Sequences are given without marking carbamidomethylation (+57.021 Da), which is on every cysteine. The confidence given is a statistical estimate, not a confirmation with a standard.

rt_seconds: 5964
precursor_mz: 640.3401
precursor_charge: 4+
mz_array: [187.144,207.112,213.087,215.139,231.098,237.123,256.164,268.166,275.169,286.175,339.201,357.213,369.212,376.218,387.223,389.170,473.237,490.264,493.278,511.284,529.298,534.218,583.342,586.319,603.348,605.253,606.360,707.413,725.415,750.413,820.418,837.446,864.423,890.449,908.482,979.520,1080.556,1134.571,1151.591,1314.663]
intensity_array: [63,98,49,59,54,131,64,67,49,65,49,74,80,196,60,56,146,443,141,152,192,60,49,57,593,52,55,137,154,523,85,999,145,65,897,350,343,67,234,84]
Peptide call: AALTTALTLGTETYATAASFLNTQK (99%)
PTMs: none; Elemental formula: C113H184N28O39; Calculated mass: 2557.3275 Da; Precursor error: +1.5 ppm; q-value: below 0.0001; Protein's organism: Sordaria macrospora; Measured neutral mass: 2557.331 Da
Interpreted peaks:
mz,ion
275.169,y2
376.218,y3
490.264,y4
603.348,y5
750.413,y6
837.446,y7
908.482,y8
979.520,y9
1080.556,y10
1151.591,y11
1314.663,y12
256.164,b3
357.213,b4
529.298,b6
473.237,y4-NH3
237.123,y4-NH3 2+
586.319,y5-NH3
820.418,y7-NH3
1134.571,y11-NH3
339.201,b4-H2O
511.284,b6-H2O
725.415,b8-H2O
187.144,internal LT-CO
213.087,internal TE-H2O
215.139,internal LT
231.098,internal TE
268.166,internal ALT-H2O
286.175,internal ALT
387.223,internal ALTT

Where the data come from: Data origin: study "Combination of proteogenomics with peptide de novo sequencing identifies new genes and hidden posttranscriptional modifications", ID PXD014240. Source organism: Sordaria macrospora. Sample details: strain: R19027 (wild type); genotype: wild type; genome: PRJNA391581; material: mycelium; time: 7 days; medium: BMM liquid medium; method: trypsin digestion, pH 8. The proteins underwent trypsin digestion.